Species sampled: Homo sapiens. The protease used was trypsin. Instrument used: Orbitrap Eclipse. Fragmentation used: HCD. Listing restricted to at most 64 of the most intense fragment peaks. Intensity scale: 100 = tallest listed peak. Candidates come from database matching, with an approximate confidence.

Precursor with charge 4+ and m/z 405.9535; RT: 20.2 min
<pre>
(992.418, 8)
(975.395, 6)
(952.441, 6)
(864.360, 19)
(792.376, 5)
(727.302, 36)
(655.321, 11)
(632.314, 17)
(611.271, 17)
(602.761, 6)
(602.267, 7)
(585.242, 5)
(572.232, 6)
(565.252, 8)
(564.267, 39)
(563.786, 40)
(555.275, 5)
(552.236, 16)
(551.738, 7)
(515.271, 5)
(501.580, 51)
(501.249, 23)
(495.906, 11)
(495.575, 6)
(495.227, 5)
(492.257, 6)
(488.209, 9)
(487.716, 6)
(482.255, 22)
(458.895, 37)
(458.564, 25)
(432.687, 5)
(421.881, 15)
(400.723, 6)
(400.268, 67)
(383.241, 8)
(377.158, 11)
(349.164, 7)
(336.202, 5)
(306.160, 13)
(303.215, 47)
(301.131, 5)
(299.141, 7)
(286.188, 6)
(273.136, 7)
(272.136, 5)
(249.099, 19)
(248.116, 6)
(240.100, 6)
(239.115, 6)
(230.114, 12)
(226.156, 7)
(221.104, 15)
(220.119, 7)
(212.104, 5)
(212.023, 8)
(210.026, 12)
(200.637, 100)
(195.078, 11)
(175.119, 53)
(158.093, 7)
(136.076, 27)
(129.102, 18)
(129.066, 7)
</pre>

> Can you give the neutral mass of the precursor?
By the relation M = (m/z − 1.00728) × 4, M is 1619.785 Da.

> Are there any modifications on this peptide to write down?
No, there is none to report.

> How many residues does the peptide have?
A total of 12 residues.

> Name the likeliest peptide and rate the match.
TQQHYYERDPKR
Match confidence: 0.99
Could also be: none close

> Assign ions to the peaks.
Y immonium at 136.076, y1-17 at 158.093, y1 at 175.119, y3^2+ at 200.637, b2-18 at 212.104, internal PK at 226.156, b2 at 230.114, b4-18^2+ at 239.115, internal RD at 272.136, internal HY-28 at 273.136, y2-17 at 286.188, internal HY at 301.131, y2 at 303.215, y5^2+ at 336.202, y3-17 at 383.241, y3 at 400.268, y6^2+ at 400.723, y9^3+ at 421.881, y7^2+ at 482.255, y8-17^2+ at 555.275, y8^2+ at 563.786, b9-18^2+ at 602.267, b9-17^2+ at 602.761, b9^2+ at 611.271, y9^2+ at 632.314

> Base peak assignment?
What appears at m/z 200.637 is y3^2+, namely the last 3 residues (PKR), charge 2+.

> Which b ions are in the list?
b2 and b9.

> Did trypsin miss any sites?
Uncut after R8 and K11; total 2.

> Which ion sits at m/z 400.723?
Identity of m/z 400.723: y6^2+ - the last 6 residues (ERDPKR), charge 2+.